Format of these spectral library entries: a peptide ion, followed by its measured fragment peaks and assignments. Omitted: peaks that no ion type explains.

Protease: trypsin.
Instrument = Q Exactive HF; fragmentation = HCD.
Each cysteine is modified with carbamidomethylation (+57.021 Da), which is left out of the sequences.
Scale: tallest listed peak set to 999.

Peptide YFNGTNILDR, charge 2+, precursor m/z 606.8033
120.081: 533 imm(F)
136.076: 999 imm(Y)
175.119: 294 y1
283.144: 928 a2
311.137: 154 b2
329.182: 55 internal TNI
403.228: 167 y3
630.353: 99 y5
731.399: 67 y6
788.424: 308 y7
885.440: 221 y8-17
902.468: 779 y8
1049.537: 66 y9
Estimated confidence: 99%

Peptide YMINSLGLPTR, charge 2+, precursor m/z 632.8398
136.076: 336 imm(Y)
171.112: 43 internal LG
175.118: 146 y1
228.134: 163 internal IN
267.116: 999 a2
295.111: 774 b2
315.166: 64 internal INS
356.190: 46 y3-17
373.220: 419 y3
408.195: 60 b3
486.305: 134 y4
543.325: 656 y5
656.416: 243 y6
743.442: 304 y7
840.453: 61 y8-17
857.485: 742 y8
970.565: 621 y9
Estimated confidence: 99%

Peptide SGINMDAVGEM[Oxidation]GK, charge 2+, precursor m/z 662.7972
129.102: 142 y1-18
130.086: 47 y1-17
145.061: 54 b2
147.113: 116 y1
186.124: 106 y2-18
204.135: 148 y2
218.097: 96 internal NM-28
228.134: 258 internal IN
230.150: 40 a3
240.134: 48 b3-18
246.090: 170 internal NM
258.145: 372 b3
285.157: 91 internal GIN
287.171: 43 y3-64
351.169: 320 y3
355.159: 183 b4-17
361.116: 108 internal NMD
372.186: 237 b4
432.153: 108 internal NMDA
473.235: 246 y5-64
480.211: 64 y4
486.200: 48 b5-17
503.227: 157 b5
534.230: 38 y10^2+
537.234: 999 y5
572.302: 122 y6-64
601.229: 117 b6-17
636.302: 478 y6
643.342: 157 y7-64
672.268: 38 b7-17
707.340: 482 y7
758.369: 275 y8-64
822.366: 878 y8
953.405: 445 y9
1003.444: 210 y10-64
1050.430: 55 y10-17
1067.447: 612 y10
Estimated confidence: 99%